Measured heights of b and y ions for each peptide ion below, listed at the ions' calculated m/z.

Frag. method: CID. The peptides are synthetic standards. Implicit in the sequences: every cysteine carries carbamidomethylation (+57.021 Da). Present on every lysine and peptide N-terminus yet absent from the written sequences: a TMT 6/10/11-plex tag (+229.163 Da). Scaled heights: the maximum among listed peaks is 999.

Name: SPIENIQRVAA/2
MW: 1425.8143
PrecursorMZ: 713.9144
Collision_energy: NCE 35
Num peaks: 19
317.2022 519 b1
386.2272 10 y7 2+
414.2550 20 b2
416.2616 60 y4
527.3391 190 b3
544.3202 90 y5
555.8170 40 y10 2+
584.3378 919 b8 2+
633.8720 529 b9 2+
656.3817 450 b4
657.4042 200 y6
669.3906 909 b10 2+
770.4246 270 b5
771.4471 559 y7
883.5087 320 b6
900.4897 140 y8
1011.5672 120 b7
1013.5738 70 y9
1110.6266 999 y10

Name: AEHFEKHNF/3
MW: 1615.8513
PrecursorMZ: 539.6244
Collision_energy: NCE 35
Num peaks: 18
280.1292 111 y2
284.1581 166 b3 2+
301.2073 55 b1
357.6923 166 b4 2+
387.7266 166 y4 2+
417.1881 277 y3
422.2136 388 b5 2+
430.2499 388 b2
452.2479 388 y5 2+
525.7822 500 y6 2+
567.3088 610 b3
594.3116 277 y7 2+
600.8425 999 b6 2+
669.3719 777 b7 2+
714.3773 222 b4
774.4460 111 y4
843.4199 222 b5
903.4886 55 y5

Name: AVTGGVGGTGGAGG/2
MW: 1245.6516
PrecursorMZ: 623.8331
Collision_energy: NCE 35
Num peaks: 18
261.1194 20 y4
301.2073 20 b1
318.1408 20 y5
400.2757 80 b2
419.1885 30 y6
476.2100 50 y7
501.3234 70 b3
533.2314 210 y8
558.3448 999 b4
689.3213 20 y10
714.4348 280 b6
746.3428 30 y11
771.4562 50 b7
828.4777 50 b8
847.3904 70 y12
929.5254 80 b9
986.5468 40 b10
1043.5682 40 b11

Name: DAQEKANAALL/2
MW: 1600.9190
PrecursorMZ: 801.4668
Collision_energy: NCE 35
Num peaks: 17
345.1971 50 b1
416.2343 10 b2
515.8003 50 b5 2+
544.2928 20 b3
551.3188 60 b6 2+
608.3403 220 b7 2+
643.8589 490 b8 2+
673.3354 60 b4
679.3774 999 b9 2+
735.9195 979 b10 2+
929.5981 60 y7
1030.5934 10 b5
1058.6407 20 y8
1101.6305 20 b6
1186.6993 10 y9
1215.6733 10 b7
1257.7365 70 y10

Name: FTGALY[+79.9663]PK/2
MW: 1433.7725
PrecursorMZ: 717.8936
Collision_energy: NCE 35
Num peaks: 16
376.2757 430 y1
377.2386 320 b1
450.7433 60 y5 2+
473.3285 999 y2
478.2863 270 b2
479.2540 60 y6 2+
529.7779 170 y7 2+
535.3077 280 b3
606.3448 719 b4
719.4290 30 b5
829.4422 500 y4
900.4793 270 y5
957.5008 400 y6
962.4586 659 b6
1058.5485 320 y7
1059.5114 180 b7

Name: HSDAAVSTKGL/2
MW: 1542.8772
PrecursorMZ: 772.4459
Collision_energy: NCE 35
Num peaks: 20
367.2291 140 b1
367.7341 30 y5 2+
417.2683 10 y6 2+
454.2611 70 b2
488.3055 30 y8 2+
546.3813 100 y3
569.2881 949 b3
640.3252 160 b4
647.4290 130 y4
678.3878 330 b9 2+
706.8986 250 b10 2+
711.3623 280 b5
734.4610 420 y5
810.4307 250 b6
833.5294 170 y6
897.4628 40 b7
904.5665 140 y7
975.6036 999 y8
1090.6306 140 y9
1177.6626 340 y10